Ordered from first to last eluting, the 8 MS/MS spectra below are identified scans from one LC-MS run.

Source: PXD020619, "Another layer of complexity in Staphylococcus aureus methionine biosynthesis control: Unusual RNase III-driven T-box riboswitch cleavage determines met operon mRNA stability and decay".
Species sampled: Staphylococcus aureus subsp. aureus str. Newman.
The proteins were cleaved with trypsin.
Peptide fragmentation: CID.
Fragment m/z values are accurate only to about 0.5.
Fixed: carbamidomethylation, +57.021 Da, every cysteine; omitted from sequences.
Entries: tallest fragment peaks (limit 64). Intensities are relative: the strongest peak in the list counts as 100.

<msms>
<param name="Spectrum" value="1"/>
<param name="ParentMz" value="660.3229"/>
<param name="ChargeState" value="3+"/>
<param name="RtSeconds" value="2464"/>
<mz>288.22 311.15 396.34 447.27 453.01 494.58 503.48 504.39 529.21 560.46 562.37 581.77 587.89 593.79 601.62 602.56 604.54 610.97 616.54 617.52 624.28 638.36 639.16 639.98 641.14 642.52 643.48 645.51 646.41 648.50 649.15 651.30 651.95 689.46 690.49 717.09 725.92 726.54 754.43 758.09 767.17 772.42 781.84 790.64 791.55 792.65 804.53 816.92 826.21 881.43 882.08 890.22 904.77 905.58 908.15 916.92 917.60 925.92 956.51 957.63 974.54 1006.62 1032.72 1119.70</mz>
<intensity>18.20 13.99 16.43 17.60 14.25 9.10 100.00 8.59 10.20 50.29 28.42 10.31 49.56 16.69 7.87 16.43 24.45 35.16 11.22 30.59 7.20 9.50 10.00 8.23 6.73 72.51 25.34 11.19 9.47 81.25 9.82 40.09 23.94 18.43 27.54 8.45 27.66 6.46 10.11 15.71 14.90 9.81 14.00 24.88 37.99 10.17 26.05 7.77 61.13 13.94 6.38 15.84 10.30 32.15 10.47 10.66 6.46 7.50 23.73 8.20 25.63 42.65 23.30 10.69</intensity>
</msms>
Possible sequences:
  EAQAEKDSDTLTKDASAAK (prob. 99%)
Peak annotations: b3-H2O at 311.15, y8++ at 396.34, y5 at 447.27, y9++ at 453.01, y10++ at 503.48, y6 at 562.37, y12++ at 604.54, y18+++ at 617.52, b12++ at 645.51, y7 at 690.49, y14++ at 725.92, b7-H2O at 754.43, b14-H2O++ at 758.09, b14++ at 767.17, b7 at 772.42, y15++ at 790.64, y8 at 791.55, y8 iso1 at 792.65, y16-H2O++ at 816.92, y16++ at 826.21, y17++ at 890.22, y9 at 904.77, b18-H2O++ at 908.15, y18++ at 925.92, b9-H2O at 956.51, b9-H2O iso1 at 957.63, b9 at 974.54

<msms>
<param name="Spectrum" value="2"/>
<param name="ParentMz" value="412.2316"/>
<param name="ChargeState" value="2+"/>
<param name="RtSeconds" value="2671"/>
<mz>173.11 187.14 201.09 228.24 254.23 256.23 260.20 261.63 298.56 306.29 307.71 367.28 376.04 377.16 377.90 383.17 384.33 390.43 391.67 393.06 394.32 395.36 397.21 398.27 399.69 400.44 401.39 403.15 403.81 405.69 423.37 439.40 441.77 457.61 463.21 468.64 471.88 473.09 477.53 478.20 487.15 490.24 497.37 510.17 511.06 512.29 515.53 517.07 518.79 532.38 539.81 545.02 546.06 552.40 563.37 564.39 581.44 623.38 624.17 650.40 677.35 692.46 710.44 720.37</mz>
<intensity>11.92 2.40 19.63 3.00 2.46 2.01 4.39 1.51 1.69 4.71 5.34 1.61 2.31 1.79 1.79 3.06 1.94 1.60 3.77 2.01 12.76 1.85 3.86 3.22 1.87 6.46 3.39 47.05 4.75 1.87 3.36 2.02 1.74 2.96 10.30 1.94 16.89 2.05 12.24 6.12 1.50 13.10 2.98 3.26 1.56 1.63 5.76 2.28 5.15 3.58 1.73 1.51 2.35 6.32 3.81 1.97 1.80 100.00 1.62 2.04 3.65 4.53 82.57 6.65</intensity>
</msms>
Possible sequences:
  ISAEYIK (prob. 99%)
Peak annotations: a2 at 173.11, b2 at 201.09, b3-H2O at 254.23, y2 at 260.20, b4-H2O at 383.17, parent-H2O++ at 403.15, y3 at 423.37, y4 at 552.40, y5 at 623.38, b6 at 677.35, y6-H2O at 692.46, y6 at 710.44

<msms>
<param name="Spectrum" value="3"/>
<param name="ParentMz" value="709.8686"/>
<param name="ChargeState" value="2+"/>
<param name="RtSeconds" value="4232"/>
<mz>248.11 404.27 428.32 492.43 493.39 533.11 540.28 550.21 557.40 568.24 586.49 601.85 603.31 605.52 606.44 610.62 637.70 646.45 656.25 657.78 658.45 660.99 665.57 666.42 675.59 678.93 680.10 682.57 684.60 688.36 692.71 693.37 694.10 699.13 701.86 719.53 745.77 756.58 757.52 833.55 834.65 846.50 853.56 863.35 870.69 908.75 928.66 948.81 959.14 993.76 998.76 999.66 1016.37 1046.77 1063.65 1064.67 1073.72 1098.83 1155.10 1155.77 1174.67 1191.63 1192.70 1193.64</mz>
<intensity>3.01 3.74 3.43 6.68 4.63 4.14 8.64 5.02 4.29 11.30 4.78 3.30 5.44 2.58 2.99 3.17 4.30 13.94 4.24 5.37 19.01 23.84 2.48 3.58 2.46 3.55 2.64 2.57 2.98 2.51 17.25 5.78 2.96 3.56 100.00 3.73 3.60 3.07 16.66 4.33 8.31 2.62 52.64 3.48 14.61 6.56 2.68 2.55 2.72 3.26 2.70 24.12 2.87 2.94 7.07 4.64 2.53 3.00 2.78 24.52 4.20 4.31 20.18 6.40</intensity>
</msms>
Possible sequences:
  VKENDDLISVMR (prob. 95%)
Peak annotations: y4 at 492.43, b5-H2O at 568.24, y5 at 605.52, y7 at 833.55, y10 at 1191.63

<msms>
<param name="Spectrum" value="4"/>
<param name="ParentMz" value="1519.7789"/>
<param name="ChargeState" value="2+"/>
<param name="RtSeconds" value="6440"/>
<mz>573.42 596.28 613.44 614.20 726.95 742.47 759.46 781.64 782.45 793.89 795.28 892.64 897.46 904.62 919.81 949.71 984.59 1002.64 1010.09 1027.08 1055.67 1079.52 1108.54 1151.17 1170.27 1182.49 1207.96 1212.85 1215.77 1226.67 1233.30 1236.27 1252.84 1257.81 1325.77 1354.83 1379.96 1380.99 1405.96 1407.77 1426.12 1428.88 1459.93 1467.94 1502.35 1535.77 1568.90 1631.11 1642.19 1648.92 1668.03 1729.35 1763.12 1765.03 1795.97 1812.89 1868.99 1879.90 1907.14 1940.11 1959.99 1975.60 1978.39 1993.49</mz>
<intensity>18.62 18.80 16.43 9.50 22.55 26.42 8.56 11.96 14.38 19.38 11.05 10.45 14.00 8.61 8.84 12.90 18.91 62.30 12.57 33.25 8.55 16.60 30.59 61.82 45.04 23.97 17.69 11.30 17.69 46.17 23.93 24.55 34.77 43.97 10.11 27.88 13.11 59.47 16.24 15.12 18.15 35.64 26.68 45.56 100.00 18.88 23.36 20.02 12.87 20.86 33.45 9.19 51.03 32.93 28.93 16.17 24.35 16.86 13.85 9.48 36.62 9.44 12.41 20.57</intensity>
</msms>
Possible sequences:
  FIQGVIEGASPASNVTSHQLEELELNQK (prob. 90%)
Peak annotations: y5-H2O at 613.44, a7 at 759.46, b9-H2O at 897.46, b10-H2O or y8-H2O at 984.59, y8 or b10 at 1002.64, b13 at 1257.81, y25++ or b25++ at 1325.77, b14-NH3 at 1354.83, y11 at 1380.99, y12 at 1467.94, y13 at 1568.90, y14 at 1668.03, b18 at 1795.97, y16 at 1868.99, b19-NH3 at 1907.14, y17 at 1940.11

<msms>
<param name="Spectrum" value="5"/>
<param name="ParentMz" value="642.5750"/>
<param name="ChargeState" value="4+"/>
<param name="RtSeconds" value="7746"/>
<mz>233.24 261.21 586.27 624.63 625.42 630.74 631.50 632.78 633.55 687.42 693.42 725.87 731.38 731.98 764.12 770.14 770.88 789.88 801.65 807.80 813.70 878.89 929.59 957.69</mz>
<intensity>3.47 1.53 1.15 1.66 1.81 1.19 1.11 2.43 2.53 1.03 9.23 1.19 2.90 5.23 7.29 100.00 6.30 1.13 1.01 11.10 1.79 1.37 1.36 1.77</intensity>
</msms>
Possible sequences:
  FLDDYGTFDHTALVNRAEEILK (prob. 90%)
Peak annotations: a2 at 233.24, y17-H2O+++ at 632.78, y18+++ or b6-H2O at 693.42, y19+++ at 731.38, b20+++ or y20+++ at 770.14, y21+++ or b21+++ at 807.80

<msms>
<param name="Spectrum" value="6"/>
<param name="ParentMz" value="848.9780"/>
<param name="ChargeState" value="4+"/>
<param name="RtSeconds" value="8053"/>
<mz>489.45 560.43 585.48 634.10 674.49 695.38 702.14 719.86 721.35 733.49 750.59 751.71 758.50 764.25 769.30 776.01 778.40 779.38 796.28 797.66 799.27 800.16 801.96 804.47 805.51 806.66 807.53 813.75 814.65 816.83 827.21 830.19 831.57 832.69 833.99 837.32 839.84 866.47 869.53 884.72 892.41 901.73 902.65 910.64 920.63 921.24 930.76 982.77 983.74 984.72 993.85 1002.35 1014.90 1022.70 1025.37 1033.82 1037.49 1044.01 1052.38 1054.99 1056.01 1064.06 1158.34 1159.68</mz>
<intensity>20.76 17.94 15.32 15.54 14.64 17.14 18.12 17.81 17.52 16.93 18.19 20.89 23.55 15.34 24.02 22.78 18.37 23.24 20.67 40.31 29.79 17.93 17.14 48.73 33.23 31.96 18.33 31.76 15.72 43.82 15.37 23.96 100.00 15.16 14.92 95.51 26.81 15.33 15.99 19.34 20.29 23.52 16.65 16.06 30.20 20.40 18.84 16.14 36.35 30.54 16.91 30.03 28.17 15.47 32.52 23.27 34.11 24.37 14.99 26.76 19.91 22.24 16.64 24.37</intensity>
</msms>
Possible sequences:
  GLLPGNGAITSVVSVSTGVSPQFIGKPEPIIMVK (prob. 90%)
Peak annotations: y13++ at 750.59, y17++ at 920.63, y19++ at 1014.90, y31+++ at 1037.49, y20++ at 1064.06

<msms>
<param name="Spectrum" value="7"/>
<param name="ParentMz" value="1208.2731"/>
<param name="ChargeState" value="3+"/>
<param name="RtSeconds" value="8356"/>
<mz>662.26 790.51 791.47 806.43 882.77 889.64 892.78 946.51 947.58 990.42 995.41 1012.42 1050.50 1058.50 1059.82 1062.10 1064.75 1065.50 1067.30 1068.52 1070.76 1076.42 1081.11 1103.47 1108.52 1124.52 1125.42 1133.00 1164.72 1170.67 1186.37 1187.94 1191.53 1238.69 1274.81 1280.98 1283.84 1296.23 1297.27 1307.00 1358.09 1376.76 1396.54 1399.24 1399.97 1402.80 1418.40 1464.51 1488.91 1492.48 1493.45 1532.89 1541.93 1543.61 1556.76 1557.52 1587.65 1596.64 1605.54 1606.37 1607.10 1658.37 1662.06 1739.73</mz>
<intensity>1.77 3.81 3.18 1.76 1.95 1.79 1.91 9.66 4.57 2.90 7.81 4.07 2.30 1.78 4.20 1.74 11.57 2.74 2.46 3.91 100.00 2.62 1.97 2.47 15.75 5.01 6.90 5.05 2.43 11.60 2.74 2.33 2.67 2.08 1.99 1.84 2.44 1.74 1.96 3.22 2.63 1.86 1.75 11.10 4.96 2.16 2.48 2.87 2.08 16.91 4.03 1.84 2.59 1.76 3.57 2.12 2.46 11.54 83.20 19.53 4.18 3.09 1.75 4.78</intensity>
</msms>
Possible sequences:
  DWIPEGEGQSLYIRPFVFATEGALGVGASHQYK (prob. 90%)
Peak annotations: y7 at 790.51, y9 at 946.51, y9 iso1 at 947.58, b9 at 1012.42, y12-NH3 at 1170.67

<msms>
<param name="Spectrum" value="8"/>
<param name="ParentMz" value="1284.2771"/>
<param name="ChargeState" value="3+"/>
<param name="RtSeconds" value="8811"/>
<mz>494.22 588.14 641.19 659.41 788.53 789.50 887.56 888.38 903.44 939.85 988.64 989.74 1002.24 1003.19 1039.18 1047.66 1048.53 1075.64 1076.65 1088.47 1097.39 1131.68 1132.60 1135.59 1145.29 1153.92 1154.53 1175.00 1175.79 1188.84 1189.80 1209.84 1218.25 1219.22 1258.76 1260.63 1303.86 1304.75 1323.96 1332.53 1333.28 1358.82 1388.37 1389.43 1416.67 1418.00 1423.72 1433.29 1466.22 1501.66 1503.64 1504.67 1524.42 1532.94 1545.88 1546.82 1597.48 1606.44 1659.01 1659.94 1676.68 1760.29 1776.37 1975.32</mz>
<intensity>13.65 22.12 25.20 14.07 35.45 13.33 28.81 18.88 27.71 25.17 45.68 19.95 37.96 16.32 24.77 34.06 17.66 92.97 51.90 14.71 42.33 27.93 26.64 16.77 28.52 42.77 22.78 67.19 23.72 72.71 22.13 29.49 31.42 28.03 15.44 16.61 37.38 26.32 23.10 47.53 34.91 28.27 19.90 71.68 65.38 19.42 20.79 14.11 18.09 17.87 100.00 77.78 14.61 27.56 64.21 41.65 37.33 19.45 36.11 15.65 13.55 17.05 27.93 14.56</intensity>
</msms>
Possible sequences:
  [Gln->pyro-Glu]-QNHMFFDVEKEDPNYTDVIELDLSTVEASLSGPK (prob. 99%)
Peak annotations: b4 at 494.22, b5 at 641.19, y7 at 659.41, y8 at 788.53, y8 iso1 at 789.50, y9 at 887.56, y9 iso1 at 888.38, b7 at 903.44, b15++ at 939.85, y10 at 988.64, y10 iso1 at 989.74, b17++ at 1047.66, y11 at 1075.64, y11 iso1 at 1076.65, b18++ at 1097.39, b9 at 1131.68, b19++ at 1153.92, y22++ at 1175.00, y12 at 1188.84, y12 iso1 at 1189.80, b20++ at 1218.25, y13 at 1303.86, y13 iso1 at 1304.75, b22++ at 1332.53, y14 at 1416.67, b12 at 1503.64, b12 iso1 at 1504.67, y15 at 1545.88, y15 iso1 at 1546.82, y16 at 1659.01, y16 iso1 at 1659.94